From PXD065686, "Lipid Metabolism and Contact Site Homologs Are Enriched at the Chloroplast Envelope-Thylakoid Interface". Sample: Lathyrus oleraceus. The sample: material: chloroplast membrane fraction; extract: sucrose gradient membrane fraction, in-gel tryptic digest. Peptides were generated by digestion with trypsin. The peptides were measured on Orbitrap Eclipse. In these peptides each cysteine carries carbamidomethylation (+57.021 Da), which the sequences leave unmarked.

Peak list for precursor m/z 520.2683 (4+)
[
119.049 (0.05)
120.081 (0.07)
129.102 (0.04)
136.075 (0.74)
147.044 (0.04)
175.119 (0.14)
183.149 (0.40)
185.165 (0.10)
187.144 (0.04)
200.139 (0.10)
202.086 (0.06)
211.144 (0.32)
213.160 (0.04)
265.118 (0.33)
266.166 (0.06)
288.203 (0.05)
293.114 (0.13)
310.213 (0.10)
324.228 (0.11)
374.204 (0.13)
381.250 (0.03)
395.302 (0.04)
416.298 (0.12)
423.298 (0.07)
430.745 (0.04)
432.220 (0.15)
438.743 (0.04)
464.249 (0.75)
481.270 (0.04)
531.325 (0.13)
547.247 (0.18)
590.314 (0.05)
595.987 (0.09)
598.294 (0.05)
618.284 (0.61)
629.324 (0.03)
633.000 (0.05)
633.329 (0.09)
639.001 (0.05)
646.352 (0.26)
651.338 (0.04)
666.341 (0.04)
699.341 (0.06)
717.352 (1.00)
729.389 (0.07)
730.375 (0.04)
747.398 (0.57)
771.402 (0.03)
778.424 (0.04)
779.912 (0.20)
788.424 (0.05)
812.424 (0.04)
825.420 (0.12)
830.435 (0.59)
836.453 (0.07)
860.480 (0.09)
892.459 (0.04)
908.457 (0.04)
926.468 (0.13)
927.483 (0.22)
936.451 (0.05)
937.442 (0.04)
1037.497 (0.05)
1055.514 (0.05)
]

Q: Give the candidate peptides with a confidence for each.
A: YENLTRPAGDTLTDDKLR [confident, 99%]

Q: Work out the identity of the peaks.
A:
- 136.075: immonium Y
- 175.119: y1
- 200.139: y3-NH3²⁺
- 265.118: a2
- 266.166: y4²⁺
- 288.203: y2
- 293.114: b2
- 374.204: y6²⁺
- 416.298: y3
- 430.745: y7²⁺
- 481.270: y8²⁺
- 531.325: y4
- 595.987: y16³⁺
- 629.324: y5-NH3
- 639.001: y17³⁺
- 646.352: y5
- 651.338: y12²⁺
- 729.389: y13²⁺
- 730.375: y6-NH3
- 747.398: y6
- 771.402: y14-NH3²⁺
- 779.912: y14²⁺
- 836.453: y15²⁺
- 860.480: y7
Probable co-eluting peptide: LPIVADAADR/2 at m/z 520.79, with b2 211.144, b3 324.228, b4 423.298, y4 432.220, y5 547.247, y6 618.284, y7 717.352, y8 830.435, y9 927.483